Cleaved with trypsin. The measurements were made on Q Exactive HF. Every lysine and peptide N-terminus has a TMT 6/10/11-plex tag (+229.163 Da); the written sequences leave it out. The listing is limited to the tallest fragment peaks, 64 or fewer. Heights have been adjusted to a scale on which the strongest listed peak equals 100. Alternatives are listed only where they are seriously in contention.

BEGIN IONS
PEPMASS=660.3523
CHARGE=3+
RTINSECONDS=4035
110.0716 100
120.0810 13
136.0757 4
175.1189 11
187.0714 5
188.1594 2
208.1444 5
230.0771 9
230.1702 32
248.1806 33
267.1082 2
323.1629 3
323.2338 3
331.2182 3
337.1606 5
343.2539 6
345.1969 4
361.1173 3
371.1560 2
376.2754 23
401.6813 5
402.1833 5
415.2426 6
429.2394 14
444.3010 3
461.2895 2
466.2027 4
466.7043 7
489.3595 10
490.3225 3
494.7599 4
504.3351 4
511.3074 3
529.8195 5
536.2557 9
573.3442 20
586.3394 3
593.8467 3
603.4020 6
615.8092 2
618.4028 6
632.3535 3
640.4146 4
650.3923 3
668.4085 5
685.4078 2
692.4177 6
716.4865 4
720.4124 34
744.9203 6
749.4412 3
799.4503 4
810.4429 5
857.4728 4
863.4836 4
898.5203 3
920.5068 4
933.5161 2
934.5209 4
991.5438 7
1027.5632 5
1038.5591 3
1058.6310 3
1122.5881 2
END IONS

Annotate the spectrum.
- y1, 376.2754
- y2, 489.3595
- y3, 618.4028
- y4, 749.4412
- y5, 863.4836
- y6, 920.5068
- y7, 991.5438
- y8, 1122.5881
- b1, 331.2182
- b2, 444.3010
- b3, 573.3442
- b4, 720.4124
- b5, 857.4728
- b5++, 429.2394
- b6++, 494.7599
- b9++, 615.8092
- a4, 692.4177
- immonium H, 110.0716
- immonium F, 120.0810
- tag ion, 230.1702

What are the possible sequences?
#1 TIEFHMAGNMELK - confident